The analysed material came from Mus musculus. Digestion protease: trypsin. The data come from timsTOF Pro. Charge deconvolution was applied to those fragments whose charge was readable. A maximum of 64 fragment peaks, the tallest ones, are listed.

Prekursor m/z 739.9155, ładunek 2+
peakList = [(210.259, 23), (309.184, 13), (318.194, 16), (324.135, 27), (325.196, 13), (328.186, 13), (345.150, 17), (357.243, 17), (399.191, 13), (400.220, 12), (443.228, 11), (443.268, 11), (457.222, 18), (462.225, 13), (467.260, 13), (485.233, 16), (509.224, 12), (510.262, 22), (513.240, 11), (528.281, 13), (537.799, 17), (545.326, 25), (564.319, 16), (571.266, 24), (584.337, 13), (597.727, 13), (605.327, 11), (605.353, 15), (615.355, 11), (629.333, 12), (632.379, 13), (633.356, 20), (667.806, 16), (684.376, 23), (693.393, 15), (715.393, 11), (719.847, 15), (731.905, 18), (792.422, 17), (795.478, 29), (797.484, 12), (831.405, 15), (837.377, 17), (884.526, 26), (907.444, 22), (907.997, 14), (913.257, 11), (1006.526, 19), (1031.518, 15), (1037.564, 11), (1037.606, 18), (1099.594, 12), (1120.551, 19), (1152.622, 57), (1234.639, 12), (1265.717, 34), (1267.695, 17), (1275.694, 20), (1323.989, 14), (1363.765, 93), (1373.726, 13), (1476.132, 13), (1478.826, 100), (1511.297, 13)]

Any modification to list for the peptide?
None.

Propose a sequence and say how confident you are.
* NVLDELLHADLVK (confident)

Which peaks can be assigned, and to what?
545.326 is y5 | 795.478 is y7 | 1037.606 is y9 | 1152.622 is y10 | 1265.717 is y11 | 633.356 is y11^2 | 571.266 is b5 | 1120.551 is b10

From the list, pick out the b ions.
b5 and b10.

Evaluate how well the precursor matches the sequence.
Compared with the calculated m/z (739.9143), the error amounts to +1.6 ppm.

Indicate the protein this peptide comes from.
EF-hand domain-containing family member B (Efhb, Q8CDU5), residues 836 to 848.

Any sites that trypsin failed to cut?
No missed cleavages.